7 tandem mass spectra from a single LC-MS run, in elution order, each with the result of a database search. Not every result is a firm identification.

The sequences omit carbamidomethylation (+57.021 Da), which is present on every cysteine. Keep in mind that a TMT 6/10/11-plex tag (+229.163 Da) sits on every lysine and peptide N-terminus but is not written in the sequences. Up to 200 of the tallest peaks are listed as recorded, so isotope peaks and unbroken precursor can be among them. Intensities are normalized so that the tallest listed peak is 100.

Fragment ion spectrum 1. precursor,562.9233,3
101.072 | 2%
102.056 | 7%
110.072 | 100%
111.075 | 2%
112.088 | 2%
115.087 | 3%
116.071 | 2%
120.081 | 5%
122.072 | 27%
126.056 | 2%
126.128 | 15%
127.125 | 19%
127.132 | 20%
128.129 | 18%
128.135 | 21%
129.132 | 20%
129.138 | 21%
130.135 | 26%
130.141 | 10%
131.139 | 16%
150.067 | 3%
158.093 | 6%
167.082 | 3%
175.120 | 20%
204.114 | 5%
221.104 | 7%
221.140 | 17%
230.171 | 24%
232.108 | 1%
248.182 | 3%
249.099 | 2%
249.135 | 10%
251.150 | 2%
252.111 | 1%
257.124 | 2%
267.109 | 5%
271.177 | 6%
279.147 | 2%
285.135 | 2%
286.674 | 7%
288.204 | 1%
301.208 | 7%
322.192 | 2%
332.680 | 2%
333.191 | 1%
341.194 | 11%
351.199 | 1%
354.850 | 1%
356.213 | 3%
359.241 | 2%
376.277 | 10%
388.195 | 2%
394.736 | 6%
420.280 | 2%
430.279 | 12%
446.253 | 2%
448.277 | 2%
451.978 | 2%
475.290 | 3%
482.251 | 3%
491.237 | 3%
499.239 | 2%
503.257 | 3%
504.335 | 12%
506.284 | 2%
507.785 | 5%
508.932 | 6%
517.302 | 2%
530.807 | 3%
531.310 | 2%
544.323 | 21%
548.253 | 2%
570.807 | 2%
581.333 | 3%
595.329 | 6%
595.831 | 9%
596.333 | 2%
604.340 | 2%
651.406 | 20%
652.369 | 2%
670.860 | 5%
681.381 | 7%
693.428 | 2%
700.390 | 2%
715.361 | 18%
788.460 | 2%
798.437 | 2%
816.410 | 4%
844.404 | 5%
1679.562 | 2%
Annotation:
102.056 immonium E
110.072 immonium H
111.075 immonium H+i
112.088 immonium R-NH3
120.081 immonium F
126.128 reporter
127.125 reporter
127.132 reporter
128.129 reporter
128.135 reporter
129.132 reporter
129.138 reporter
130.135 reporter
130.141 reporter
131.139 reporter
158.093 y1-NH3
175.120 y1
230.171 cleaved tag
249.099 internal EH-H2O
252.111 internal HN
257.124 internal NAA
267.109 internal EH
271.177 y2-NH3
288.204 y2
301.208 b1
332.680 y6-NH3^2
341.194 y6^2
359.241 y3
420.280 a2
430.279 y4
448.277 b2
517.302 b3-H3PO4
544.323 y5
681.381 y6
Peptide: AFS(+79.97)M(+15.99)DEHNAALR
Assignment confidence: 0.99

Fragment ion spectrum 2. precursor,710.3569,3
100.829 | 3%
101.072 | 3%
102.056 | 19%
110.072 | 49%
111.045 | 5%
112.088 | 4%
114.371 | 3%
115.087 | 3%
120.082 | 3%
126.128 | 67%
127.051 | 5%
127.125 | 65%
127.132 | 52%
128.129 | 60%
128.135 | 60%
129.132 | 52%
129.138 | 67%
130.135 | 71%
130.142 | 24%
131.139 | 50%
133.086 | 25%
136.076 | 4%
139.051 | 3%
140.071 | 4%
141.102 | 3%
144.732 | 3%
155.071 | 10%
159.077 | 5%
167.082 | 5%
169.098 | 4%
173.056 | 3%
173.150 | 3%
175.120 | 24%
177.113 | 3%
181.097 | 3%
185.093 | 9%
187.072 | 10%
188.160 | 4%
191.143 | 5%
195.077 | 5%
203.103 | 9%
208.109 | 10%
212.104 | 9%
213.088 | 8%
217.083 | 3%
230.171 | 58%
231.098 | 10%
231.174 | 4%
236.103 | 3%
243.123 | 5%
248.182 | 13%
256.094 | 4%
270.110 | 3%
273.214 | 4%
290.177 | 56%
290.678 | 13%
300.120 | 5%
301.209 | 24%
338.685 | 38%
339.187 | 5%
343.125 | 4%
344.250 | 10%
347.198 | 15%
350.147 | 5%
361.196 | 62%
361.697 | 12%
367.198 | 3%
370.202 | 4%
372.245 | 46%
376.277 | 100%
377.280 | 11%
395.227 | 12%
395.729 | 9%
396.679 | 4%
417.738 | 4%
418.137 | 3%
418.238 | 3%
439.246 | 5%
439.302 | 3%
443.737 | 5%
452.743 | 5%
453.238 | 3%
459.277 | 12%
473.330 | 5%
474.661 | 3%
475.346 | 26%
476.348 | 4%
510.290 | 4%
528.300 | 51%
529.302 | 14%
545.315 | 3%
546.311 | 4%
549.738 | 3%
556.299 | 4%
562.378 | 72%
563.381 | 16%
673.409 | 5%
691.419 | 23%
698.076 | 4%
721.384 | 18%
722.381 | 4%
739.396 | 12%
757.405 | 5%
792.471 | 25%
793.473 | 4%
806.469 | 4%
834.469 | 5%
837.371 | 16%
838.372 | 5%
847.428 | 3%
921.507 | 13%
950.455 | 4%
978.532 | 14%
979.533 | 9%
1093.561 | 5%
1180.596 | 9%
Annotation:
102.056 immonium E
126.128 reporter
127.125 reporter
127.132 reporter
128.129 reporter
128.135 reporter
129.132 reporter
129.138 reporter
130.135 reporter
130.142 reporter
131.139 reporter
159.077 internal AS
187.072 internal GE
203.103 internal ET-CO
212.104 internal PN
213.088 internal ET-H2O
217.083 internal ES
230.171 cleaved tag
231.098 internal ET
231.174 cleaved tag+i
273.214 a1
301.209 b1
344.250 a2
372.245 b2
376.277 y1
377.280 y1+i
452.743 y6-NH3^2
459.277 b3
475.346 y2
476.348 y2+i
528.300 b4-H3PO4
529.302 b4-H3PO4+i
562.378 y3
563.381 y3+i
673.409 y4-H2O
691.419 y4
739.396 b6-H3PO4
792.471 y5
793.473 y5+i
837.371 b6
838.372 b6+i
921.507 y6
950.455 b7
978.532 y7
979.533 y7+i
Peptide: AASS(+79.97)PNLSNGETESVK
Assignment confidence: 0.98

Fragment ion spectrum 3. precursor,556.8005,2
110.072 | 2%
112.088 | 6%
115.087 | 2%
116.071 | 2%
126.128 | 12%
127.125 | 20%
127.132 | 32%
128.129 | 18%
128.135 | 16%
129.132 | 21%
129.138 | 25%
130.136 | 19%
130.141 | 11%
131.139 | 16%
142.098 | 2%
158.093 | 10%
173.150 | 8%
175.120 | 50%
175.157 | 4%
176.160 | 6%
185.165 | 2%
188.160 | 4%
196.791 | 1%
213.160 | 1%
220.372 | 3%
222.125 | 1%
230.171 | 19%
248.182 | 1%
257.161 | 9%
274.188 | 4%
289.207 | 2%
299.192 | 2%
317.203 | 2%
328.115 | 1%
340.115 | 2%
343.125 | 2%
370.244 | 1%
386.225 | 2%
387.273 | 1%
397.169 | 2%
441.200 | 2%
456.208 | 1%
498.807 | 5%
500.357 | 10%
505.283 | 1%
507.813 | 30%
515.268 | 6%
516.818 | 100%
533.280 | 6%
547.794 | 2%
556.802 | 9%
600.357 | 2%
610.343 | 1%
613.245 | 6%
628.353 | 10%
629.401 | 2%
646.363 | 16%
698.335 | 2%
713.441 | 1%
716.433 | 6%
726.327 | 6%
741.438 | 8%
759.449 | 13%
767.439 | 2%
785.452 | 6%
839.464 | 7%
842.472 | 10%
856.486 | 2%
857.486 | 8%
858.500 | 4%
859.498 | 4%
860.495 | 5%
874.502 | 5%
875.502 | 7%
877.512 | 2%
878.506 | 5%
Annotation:
112.088 immonium R-NH3
126.128 reporter
127.125 reporter
127.132 reporter
128.129 reporter
128.135 reporter
129.132 reporter
129.138 reporter
130.136 reporter
130.141 reporter
131.139 reporter
158.093 y1-NH3
175.120 y1
230.171 cleaved tag
257.161 y2-NH3
274.188 y2
370.244 y3-NH3
386.225 b2-H3PO4
387.273 y3
397.169 b1
456.208 a2
500.357 y4
507.813 precursor-H3PO4^2
515.268 b3-H3PO4
547.794 precursor-H2O^2
556.802 precursor^2
613.245 b3
628.353 b4-H3PO4
629.401 y5
698.335 a4
716.433 y6
726.327 b4
741.438 b5-H3PO4
Peptide: S(+79.97)SELLVR
Assignment confidence: 0.95
Other candidates: SS(+79.97)ELLVR 0.05
The fragments leave the site open.

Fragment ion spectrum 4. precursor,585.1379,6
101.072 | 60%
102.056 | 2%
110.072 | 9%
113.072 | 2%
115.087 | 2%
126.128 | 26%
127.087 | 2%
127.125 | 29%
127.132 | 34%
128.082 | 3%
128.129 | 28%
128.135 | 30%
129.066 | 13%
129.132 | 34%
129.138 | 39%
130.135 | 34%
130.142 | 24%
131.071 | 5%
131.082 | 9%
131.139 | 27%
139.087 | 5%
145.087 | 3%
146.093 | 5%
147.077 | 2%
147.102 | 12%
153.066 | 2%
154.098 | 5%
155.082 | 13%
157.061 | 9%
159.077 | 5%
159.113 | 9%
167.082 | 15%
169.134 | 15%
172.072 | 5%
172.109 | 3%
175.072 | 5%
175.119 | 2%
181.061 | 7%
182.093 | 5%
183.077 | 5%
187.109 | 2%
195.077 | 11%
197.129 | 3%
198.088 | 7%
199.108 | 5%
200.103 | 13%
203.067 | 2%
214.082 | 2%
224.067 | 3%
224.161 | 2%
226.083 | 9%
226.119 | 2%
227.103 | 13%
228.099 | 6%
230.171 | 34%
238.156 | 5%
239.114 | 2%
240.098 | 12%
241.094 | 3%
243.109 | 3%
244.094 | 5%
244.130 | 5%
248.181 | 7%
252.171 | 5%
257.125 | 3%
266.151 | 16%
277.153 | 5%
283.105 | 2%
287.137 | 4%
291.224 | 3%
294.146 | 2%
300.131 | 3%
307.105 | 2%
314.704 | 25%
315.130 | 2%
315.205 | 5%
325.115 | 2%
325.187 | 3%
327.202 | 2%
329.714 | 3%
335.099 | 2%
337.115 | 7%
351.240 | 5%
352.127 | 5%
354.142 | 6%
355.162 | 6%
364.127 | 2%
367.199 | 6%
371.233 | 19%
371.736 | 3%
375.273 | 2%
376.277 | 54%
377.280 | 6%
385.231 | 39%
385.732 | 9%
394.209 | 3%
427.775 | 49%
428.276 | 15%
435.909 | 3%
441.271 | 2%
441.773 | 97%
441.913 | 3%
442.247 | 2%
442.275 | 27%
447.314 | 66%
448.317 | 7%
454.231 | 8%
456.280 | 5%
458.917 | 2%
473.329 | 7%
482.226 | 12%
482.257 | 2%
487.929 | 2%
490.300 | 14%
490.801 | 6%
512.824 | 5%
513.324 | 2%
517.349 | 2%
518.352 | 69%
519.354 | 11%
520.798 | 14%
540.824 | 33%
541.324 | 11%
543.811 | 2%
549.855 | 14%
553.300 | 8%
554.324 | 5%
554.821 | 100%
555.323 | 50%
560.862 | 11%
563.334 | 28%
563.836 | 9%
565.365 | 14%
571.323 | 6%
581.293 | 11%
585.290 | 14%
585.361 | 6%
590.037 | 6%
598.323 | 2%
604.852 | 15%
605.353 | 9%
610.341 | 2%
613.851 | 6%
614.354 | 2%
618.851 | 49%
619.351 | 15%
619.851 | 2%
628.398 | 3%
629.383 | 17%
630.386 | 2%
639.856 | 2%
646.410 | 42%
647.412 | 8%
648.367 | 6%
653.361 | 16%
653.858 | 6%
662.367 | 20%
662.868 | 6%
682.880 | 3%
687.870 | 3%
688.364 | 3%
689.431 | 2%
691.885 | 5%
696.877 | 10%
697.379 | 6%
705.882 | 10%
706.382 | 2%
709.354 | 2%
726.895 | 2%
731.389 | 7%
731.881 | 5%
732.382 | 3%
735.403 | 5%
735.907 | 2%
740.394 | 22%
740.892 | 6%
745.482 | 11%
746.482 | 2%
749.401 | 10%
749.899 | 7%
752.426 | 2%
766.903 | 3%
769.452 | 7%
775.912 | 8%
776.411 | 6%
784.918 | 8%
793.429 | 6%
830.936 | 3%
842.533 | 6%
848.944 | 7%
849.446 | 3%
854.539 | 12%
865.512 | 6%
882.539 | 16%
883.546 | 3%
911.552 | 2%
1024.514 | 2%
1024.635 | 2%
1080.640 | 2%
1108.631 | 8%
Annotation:
101.072 immonium Q
102.056 immonium E
126.128 reporter
127.125 reporter
127.132 reporter
128.129 reporter
128.135 reporter
129.132 reporter
129.138 reporter
130.135 reporter
130.142 reporter
131.082 internal SA-CO
131.139 reporter
147.077 internal SS-CO
157.061 internal SS-H2O
159.077 internal SA
159.113 internal SV-CO
169.134 internal PV-CO
172.072 internal NG
172.109 internal AQ-CO
175.072 internal SS
187.109 internal SV
197.129 internal PV
199.108 internal PE-CO
200.103 internal AQ
203.067 internal SD
224.161 y2^2
226.119 internal GSV-H2O
227.103 internal PE
230.171 cleaved tag
243.109 internal QN
244.130 internal GSV
257.125 internal QQ
287.137 internal SAQ
300.131 internal QNG
325.187 internal PVQ
355.162 internal PEQ
364.127 internal S(+79.97)PV
376.277 y1
377.280 y1+i
385.231 b5^2
385.732 b5^2+i
441.773 b6^2
442.275 b6^2+i
447.314 y2
448.317 y2+i
456.280 y7-H3PO4^2
490.300 b7^2
490.801 b7^2+i
512.824 y8-H3PO4^2
513.324 y8-H3PO4^2+i
518.352 y3
519.354 y3+i
553.300 y8-NH3^2
554.821 b8^2
555.323 b8^2+i
610.341 b9-NH3^2
613.851 y10-H3PO4^2
614.354 y10-H3PO4^2+i
618.851 b9^2
619.351 b9^2+i
619.851 b9^2+2i
628.398 y4-H2O
629.383 y4-NH3
630.386 y4-NH3+i
646.410 y4
647.412 y4+i
653.361 b10-H2O^2
653.858 b10-H2O^2+i
662.367 b10^2
662.868 b10^2+i
696.877 b11-H2O^2
697.379 b11-H2O^2+i
705.882 b11^2
706.382 b11^2+i
740.394 b12-H2O^2
740.892 b12-H2O^2+i
745.482 y5
746.482 y5+i
749.401 b12^2
749.899 b12^2+i
752.426 b5-NH3
769.452 b5
775.912 b13-H2O^2
776.411 b13-H2O^2+i
784.918 b13^2
842.533 y6
848.944 b14^2
849.446 b14^2+i
854.539 a6
865.512 b6-NH3
882.539 b6
883.546 b6+i
911.552 y7-H3PO4
1024.635 y8-H3PO4
1080.640 a8
1108.631 b8
Peptide: ARPSQLPEQSSSAQQNGSVSDIS(+79.97)PVQAAK
Assignment confidence: 0.95

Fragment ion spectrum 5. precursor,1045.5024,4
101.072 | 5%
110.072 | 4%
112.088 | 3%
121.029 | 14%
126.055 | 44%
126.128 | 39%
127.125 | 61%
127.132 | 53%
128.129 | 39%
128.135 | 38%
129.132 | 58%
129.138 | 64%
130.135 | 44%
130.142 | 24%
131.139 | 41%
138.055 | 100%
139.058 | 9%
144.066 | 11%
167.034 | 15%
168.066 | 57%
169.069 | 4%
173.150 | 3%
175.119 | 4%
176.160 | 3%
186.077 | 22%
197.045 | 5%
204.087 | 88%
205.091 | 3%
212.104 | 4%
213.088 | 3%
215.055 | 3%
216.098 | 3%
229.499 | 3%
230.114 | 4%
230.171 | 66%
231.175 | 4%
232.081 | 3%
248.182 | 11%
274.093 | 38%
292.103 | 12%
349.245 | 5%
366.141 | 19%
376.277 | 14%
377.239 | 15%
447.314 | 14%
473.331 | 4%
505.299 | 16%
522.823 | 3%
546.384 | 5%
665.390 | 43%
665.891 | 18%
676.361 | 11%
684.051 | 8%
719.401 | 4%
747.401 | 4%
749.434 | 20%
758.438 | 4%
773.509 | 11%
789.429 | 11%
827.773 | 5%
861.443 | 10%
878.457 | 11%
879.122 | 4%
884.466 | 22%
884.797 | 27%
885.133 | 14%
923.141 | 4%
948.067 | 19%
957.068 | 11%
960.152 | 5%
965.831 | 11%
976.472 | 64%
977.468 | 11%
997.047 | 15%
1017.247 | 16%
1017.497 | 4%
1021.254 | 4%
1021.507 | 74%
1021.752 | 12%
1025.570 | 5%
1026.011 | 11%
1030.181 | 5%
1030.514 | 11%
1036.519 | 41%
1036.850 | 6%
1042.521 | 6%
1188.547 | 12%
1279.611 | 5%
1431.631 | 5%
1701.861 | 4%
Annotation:
101.072 immonium Q
112.088 immonium R-NH3
126.128 reporter
127.125 reporter
127.132 reporter
128.129 reporter
128.135 reporter
129.132 reporter
129.138 reporter
130.135 reporter
130.142 reporter
131.139 reporter
230.171 cleaved tag
231.175 cleaved tag+i
349.245 a1
376.277 y1
377.239 b1
447.314 y2
505.299 b2
522.823 y7^2
546.384 y3
665.390 y10^2
665.891 y10^2+i
676.361 b4
719.401 a5
747.401 b5
749.434 y12-H3PO4^2
773.509 y5
861.443 b6
976.472 b7
977.468 b7+i
1025.570 y17-H3PO4^2
1188.547 b9
Peptide: FQGNANDPDQNGNNTQSPPSRDVS(+79.97)PTSRDNLVAK
Assignment confidence: 0.75
Other candidates: FQGNANDPDQNGNNTQSPPS(+79.97)RDVSPTSRDNLVAK 0.10; something unlisted 0.15
The fragments leave the site open.

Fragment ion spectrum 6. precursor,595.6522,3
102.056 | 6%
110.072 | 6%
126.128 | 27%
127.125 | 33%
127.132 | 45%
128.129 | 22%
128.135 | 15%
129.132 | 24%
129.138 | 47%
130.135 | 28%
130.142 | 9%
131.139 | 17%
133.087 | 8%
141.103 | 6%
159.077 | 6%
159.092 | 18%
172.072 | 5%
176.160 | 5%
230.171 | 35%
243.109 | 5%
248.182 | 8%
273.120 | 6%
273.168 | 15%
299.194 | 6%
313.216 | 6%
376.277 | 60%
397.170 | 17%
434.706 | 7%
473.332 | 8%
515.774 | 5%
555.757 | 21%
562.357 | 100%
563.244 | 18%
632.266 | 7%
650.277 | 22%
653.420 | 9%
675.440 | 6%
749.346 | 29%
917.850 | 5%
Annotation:
126.128 reporter
127.125 reporter
127.132 reporter
128.129 reporter
128.135 reporter
129.132 reporter
129.138 reporter
130.135 reporter
130.142 reporter
131.139 reporter
159.077 internal TG
159.092 immonium W
172.072 internal GN
230.171 cleaved tag
243.109 internal GNA
273.120 internal TGN
273.168 y2-NH3^2
376.277 y1
397.170 b1
562.357 y2
563.244 b3-H2O
650.277 b4-H2O
675.440 y3
749.346 b5-H2O
Peptide: S(+79.97)PSSVTGNALWK
Assignment confidence: 0.90

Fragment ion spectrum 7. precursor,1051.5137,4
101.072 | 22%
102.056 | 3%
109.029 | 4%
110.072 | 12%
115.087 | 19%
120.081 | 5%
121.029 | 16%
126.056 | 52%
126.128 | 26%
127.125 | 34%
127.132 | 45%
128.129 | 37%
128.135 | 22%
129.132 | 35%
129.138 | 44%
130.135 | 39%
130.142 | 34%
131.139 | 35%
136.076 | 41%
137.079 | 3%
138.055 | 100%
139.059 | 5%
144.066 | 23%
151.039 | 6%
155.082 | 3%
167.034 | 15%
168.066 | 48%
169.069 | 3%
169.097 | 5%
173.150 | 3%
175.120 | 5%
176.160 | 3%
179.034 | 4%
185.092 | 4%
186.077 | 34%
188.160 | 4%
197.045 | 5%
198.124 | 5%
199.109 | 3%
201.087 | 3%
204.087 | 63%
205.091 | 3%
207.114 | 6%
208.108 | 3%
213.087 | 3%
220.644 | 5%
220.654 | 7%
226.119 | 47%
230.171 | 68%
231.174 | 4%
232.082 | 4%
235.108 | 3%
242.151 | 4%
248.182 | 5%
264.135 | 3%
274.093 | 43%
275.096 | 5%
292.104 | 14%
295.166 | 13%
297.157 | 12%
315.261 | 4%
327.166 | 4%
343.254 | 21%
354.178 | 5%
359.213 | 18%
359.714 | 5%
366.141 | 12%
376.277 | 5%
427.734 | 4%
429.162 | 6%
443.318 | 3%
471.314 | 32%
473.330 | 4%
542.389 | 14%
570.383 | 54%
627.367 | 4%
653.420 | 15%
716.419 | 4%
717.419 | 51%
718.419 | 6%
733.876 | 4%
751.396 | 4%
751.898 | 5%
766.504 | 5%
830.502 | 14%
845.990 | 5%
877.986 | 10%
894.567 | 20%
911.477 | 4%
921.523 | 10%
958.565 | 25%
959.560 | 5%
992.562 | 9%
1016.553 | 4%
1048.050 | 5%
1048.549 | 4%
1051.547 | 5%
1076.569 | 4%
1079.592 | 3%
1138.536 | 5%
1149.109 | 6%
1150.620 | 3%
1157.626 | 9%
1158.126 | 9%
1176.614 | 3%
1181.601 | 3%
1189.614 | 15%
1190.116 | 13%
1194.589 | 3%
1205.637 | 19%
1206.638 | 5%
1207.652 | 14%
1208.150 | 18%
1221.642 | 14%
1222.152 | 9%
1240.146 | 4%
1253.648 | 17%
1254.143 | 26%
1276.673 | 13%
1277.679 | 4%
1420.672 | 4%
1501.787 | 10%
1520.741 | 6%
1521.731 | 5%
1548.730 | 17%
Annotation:
101.072 immonium Q
102.056 immonium E
126.128 reporter
127.125 reporter
127.132 reporter
128.129 reporter
128.135 reporter
129.132 reporter
129.138 reporter
130.135 reporter
130.142 reporter
131.139 reporter
136.076 immonium Y
137.079 immonium Y+i
230.171 cleaved tag
231.174 cleaved tag+i
295.166 y2
297.157 internal PQA
315.261 a1
343.254 b1
354.178 internal QPQ
429.162 internal PSED
443.318 a2
471.314 b2
542.389 a3
570.383 b3
653.420 b4-CH4SO
717.419 b4
718.419 b4+i
766.504 b5-CH4SO
830.502 b5
877.986 b13^2
894.567 b6-CH4SO
921.523 y6-H3PO4
958.565 b6
992.562 y7-H3PO4
1048.050 b16^2
1048.549 b16^2+i
1076.569 b17^2
1079.592 y8-H3PO4
1189.614 b19^2
1190.116 b19^2+i
1253.648 b20^2
1254.143 b20^2+i
1548.730 b26-NH3^2
Peptide: LQVM(+15.99)IQPSEDIVRPENGPEQPQAGS(+79.97)SAS(+79.97)KEAYI
Assignment confidence: 0.70
Other candidates: LQVM(+15.99)IQPSEDIVRPENGPEQPQAGSS(+79.97)AS(+79.97)KEAYI 0.15; LQVM(+15.99)IQPSEDIVRPENGPEQPQAGS(+79.97)S(+79.97)ASKEAYI 0.05
The fragments leave the site open.

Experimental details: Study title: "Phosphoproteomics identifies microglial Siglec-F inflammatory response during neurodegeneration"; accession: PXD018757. This sample is of Mus musculus origin. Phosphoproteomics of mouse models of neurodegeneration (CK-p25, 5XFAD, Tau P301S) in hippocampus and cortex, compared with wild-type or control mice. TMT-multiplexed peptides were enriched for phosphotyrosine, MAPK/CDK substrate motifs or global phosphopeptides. The sample: method: TMT labelled, phosphopeptide enrichment, LC-MS/MS. Peptides were produced with trypsin as the protease. These are HCD spectra.